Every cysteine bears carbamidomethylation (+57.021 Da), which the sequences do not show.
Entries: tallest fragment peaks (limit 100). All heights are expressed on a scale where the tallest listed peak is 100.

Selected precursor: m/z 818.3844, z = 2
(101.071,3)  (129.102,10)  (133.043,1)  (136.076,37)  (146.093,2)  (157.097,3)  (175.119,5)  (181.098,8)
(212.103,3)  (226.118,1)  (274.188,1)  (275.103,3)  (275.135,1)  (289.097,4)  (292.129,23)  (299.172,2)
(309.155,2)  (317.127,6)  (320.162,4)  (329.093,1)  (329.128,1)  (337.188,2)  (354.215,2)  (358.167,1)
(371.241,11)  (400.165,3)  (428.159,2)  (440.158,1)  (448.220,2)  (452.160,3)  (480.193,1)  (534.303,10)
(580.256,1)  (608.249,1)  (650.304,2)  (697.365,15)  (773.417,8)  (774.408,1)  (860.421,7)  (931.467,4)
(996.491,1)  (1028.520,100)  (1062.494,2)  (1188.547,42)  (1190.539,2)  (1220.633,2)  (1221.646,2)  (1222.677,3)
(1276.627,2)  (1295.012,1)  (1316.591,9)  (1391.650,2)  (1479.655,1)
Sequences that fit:
1. GVYQCPAYYYPVR (99%)
Modifications: only the fixed ones; Monoisotopic mass: 1634.7551 Da; Bonds covered: 11 of 12; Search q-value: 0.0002; Order not fixed by the main ion series: G1-V2
Fragment matches: imm. Q = 101.071; a2 = 129.102; imm. C(cam) = 133.043; imm. Y = 136.076; b2 = 157.097; y1 = 175.119; y2 = 274.188; int QC = 289.097; int YQ = 292.129; b3 = 320.162; int CPA = 329.128; y3-NH3 = 354.215; y3 = 371.241; b4 = 448.220; int YQC = 452.160; y4 = 534.303; a5 = 580.256; b5 = 608.249; y10-NH3++ = 650.304; y5 = 697.365; y6 = 860.421; y7 = 931.467; y8 = 1028.520; y9 = 1188.547; y10 = 1316.591; y11 = 1479.655

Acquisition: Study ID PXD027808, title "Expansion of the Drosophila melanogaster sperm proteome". The sample material stems from Drosophila melanogaster. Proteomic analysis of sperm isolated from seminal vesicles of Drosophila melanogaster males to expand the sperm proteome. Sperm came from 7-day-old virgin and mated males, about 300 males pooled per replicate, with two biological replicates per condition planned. Recorded for this sample: strain: w1118; material: sperm from seminal vesicles; time: 7 days old; medium: cornmeal medium. Enzyme used for proteolysis: trypsin. The instrument used was Q Exactive.